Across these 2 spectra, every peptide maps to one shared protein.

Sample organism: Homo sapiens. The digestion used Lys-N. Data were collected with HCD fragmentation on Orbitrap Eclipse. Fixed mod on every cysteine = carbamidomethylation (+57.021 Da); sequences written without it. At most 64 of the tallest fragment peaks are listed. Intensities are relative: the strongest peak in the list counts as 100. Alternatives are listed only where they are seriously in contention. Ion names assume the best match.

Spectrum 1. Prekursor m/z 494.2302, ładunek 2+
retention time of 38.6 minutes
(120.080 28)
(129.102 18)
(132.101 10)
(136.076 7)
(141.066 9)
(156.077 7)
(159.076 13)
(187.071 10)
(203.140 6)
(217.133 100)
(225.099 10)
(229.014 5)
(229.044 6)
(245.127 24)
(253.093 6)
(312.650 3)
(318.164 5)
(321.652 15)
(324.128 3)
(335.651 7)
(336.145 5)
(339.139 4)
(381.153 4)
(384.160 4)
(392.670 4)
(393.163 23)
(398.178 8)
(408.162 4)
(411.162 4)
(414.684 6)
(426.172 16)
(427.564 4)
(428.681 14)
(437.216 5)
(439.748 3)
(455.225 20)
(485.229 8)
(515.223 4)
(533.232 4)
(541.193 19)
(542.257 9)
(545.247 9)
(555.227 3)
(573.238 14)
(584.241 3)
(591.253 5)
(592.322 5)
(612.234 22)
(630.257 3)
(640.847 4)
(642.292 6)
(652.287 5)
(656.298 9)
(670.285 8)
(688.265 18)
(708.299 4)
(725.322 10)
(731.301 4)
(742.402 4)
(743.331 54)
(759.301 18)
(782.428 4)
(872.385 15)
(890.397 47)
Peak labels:
132.101,y1 +L
203.140,y2 +A
318.164,y3 +N[Deamidated]
455.225,y4 +H
542.257,y5 +S
656.298,y6 +N
743.331,y7 +S
890.397,y8 +F
245.127,b2 +PF
533.232,b5 +SNS
670.285,b6 +H
335.651,b6^2+
393.163,b7^2+ +N[Deamidated]
428.681,b8^2+ +A
437.216,y4-H2O
725.322,y7-H2O
872.385,y8-H2O
515.223,b5-H2O
652.287,b6-H2O
384.160,b7-H2O^2+
217.133,a2
485.229,precursor-H2O^2+
159.076,int(N[Deamidated]A-CO)
187.071,int(N[Deamidated]A)
225.099,int(SH)
253.093,int(HN[Deamidated])
324.128,int(HN[Deamidated]A)
339.139,int(NSH)
411.162,int(SHN[Deamidated]A)
426.172,int(SNSH)
120.080,imm F
Best hit: PFSNSHN[Deamidated]AL
Estimated confidence: near certain, 98%

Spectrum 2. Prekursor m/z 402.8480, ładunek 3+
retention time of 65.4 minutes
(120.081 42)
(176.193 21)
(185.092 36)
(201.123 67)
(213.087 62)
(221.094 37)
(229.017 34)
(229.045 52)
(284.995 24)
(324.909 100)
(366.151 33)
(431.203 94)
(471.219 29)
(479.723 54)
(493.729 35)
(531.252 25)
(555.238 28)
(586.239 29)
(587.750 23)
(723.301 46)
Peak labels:
221.094,y2 +MA
586.239,y5 +NNH
723.301,y6 +H
555.238,y10^2+
213.087,b2 +PD
493.729,b9^2+
185.092,a2
366.151,int(HNN)
Best hit: PDLSAHNNHMA
Estimated confidence: near certain, 99%

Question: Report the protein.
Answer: Creatine kinase B-type (CKB, P12277).

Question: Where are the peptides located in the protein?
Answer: PFSNSHNAL (2-10), PDLSAHNNHMA (21-31).

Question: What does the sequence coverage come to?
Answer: 20 of 381 residues (5%).